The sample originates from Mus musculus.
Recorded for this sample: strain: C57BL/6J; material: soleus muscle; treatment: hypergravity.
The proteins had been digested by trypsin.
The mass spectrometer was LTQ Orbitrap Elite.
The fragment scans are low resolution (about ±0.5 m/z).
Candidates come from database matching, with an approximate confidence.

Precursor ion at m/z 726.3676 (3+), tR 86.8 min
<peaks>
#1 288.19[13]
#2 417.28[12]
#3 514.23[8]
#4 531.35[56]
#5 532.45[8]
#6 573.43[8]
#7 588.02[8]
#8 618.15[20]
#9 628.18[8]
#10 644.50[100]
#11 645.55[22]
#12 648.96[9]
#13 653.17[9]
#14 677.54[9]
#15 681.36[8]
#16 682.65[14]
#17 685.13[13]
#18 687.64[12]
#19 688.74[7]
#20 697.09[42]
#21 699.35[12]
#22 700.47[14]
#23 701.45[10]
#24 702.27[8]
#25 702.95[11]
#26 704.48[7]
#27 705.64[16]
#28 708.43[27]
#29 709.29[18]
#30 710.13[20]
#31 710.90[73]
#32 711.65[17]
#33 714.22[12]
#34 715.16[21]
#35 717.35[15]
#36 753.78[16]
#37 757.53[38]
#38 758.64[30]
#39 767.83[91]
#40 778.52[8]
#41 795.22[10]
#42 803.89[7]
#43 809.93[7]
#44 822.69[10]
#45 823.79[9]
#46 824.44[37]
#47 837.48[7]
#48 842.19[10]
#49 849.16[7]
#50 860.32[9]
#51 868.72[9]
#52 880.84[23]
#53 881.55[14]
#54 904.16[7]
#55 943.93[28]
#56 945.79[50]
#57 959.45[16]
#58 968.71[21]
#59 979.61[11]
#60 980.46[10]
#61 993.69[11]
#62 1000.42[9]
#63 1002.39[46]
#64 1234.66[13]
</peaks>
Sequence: LEQAEKGYEE[Carbamidomethyl]WLLNEIR
Confidence: 0.20
Close rivals: LEQAEKGYE[Carbamidomethyl]EWLLNEIR - 0.20; LEQAEK[Carbamidomethyl]GYEEWLLNEIR - 0.20
The peaks do not settle the modification site.
Peak annotations under the best match:
<peaks>
#1 288.19[13] y2
#2 417.28[12] y3
#3 514.23[8] ?
#4 531.35[56] y4
#5 532.45[8] y4 M+1
#6 573.43[8] ?
#7 588.02[8] ?
#8 618.15[20] b10 2+
#9 628.18[8] ?
#10 644.50[100] y5
#11 645.55[22] y5 M+1
#12 648.96[9] ?
#13 653.17[9] ?
#14 677.54[9] ?
#15 681.36[8] b6-H2O
#16 682.65[14] ?
#17 685.13[13] ?
#18 687.64[12] ?
#19 688.74[7] ?
#20 697.09[42] ?
#21 699.35[12] b6
#22 700.47[14] ?
#23 701.45[10] ?
#24 702.27[8] ?
#25 702.95[11] ?
#26 704.48[7] ?
#27 705.64[16] ?
#28 708.43[27] ?
#29 709.29[18] ?
#30 710.13[20] ?
#31 710.90[73] b11 2+
#32 711.65[17] y10 2+
#33 714.22[12] ?
#34 715.16[21] ?
#35 717.35[15] ?
#36 753.78[16] ?
#37 757.53[38] y6
#38 758.64[30] ?
#39 767.83[91] b12 2+
#40 778.52[8] ?
#41 795.22[10] ?
#42 803.89[7] y12 2+
#43 809.93[7] ?
#44 822.69[10] ?
#45 823.79[9] ?
#46 824.44[37] ?
#47 837.48[7] ?
#48 842.19[10] ?
#49 849.16[7] ?
#50 860.32[9] ?
#51 868.72[9] y13 2+
#52 880.84[23] ?
#53 881.55[14] ?
#54 904.16[7] y14 2+
#55 943.93[28] ?
#56 945.79[50] b15 2+
#57 959.45[16] ?
#58 968.71[21] ?
#59 979.61[11] ?
#60 980.46[10] ?
#61 993.69[11] ?
#62 1000.42[9] ?
#63 1002.39[46] b16 2+
#64 1234.66[13] b10
</peaks>